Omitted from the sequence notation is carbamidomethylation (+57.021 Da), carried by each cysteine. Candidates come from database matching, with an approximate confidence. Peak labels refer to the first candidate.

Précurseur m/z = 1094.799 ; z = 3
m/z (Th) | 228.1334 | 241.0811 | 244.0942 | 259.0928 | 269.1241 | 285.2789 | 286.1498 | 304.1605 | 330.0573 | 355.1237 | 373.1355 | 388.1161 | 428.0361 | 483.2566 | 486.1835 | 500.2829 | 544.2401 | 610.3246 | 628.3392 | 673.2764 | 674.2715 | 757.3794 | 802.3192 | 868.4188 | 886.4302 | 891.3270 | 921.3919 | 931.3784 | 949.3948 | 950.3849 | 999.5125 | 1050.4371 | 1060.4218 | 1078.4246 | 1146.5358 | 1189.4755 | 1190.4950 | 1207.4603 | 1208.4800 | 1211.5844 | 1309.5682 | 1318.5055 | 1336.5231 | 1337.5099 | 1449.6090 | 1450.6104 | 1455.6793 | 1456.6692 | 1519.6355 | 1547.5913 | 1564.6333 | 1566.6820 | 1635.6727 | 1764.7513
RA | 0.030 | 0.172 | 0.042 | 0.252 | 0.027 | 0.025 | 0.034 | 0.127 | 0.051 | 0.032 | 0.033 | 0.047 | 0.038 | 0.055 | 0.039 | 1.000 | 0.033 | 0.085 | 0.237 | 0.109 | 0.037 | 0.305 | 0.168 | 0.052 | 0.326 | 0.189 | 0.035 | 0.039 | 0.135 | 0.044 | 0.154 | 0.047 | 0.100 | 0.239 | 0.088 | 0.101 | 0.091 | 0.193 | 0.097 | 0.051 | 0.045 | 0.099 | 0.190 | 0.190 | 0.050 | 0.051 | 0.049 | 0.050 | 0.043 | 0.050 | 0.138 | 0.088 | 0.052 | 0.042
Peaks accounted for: 241.0811 internal EE-H2O | 244.0942 internal QD | 259.0928 internal EE | 269.1241 b2-NH3 | 286.1498 b2 | 304.1605 y2 | 355.1237 internal QDE-H2O | 373.1355 internal QDE | 483.2566 y4-NH3 | 500.2829 y4 | 544.2401 b4 | 610.3246 y5-H2O | 628.3392 y5 | 673.2764 b5 | 757.3794 y6 | 802.3192 b6 | 868.4188 y7-H2O | 886.4302 y7 | 921.3919 a7 | 931.3784 b7-H2O | 949.3948 b7 | 999.5125 y8 | 1050.4371 a8 | 1060.4218 b8-H2O | 1078.4246 b8 | 1146.5358 y9 | 1189.4755 b9-H2O | 1207.4603 b9 | 1211.5844 y10-CH4SO | 1318.5055 b10-H2O | 1336.5231 b10 | 1449.6090 b11 | 1450.6104 b11 isotope | 1519.6355 y12 | 1547.5913 b12-NH3 | 1564.6333 b12 | 1635.6727 b13
Proposed peptide: EREEEEFEEELDAQDEEM(+15.99)LEEQPVER (almost certain)
Explained intensity: 81% | Cleavages seen: 19 of 25 | Order not shown by the fragments: E1-R2, D15-E17, P23-V24, E25-R26

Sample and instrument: Species of origin: Klebsiella pneumoniae. The sample: extract: phosphopeptide enrichment. Protein cleavage by trypsin. Acquisition instrument: TripleTOF 5600.